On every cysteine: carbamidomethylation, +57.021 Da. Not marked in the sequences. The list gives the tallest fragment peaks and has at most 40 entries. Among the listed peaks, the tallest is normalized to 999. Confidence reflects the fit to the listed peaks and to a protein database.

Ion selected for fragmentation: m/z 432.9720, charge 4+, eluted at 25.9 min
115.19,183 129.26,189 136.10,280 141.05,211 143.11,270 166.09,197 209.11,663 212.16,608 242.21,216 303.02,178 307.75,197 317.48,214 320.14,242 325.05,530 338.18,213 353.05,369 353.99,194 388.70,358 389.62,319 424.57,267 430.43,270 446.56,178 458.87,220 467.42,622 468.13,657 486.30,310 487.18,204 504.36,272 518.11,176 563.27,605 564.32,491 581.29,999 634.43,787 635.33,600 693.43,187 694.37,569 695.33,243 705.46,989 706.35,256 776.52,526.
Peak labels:
136.10 → imm Y
209.11 → b2
320.14 → b3-18
338.18 → b3
430.43 → y8-18^2+
468.13 → y9^2+
563.27 → y4 or b5-18
581.29 → b5
634.43 → y5
694.37 → b6
695.33 → b6 13C
705.46 → y6
706.35 → y6 13C
776.52 → y7
Candidate: AHEENLTGTAAAYRPK
Estimated probability: 99%
Elemental formula: C74H117N23O25; Mass error: -0.1 ppm; Backbone bonds with an ion: 8 of 15; Neutral mass: 1727.859 Da; Order not shown by the fragments: A1-H2, E4-N5, G8-T9, A12-K16

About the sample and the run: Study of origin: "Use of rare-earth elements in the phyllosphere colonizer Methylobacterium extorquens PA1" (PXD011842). Origin (species): Methylorubrum extorquens PA1. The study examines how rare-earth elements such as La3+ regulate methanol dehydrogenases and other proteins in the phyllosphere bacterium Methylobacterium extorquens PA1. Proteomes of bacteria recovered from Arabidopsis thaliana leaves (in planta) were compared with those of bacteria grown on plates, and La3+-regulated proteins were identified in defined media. Sample details: strain: PA1; material: bacterial cells. Enzymatic digestion was performed using trypsin. The fragmentation method was HCD, and the measurements were made on Orbitrap Fusion. Expect fragment mass errors of up to 0.5 m/z.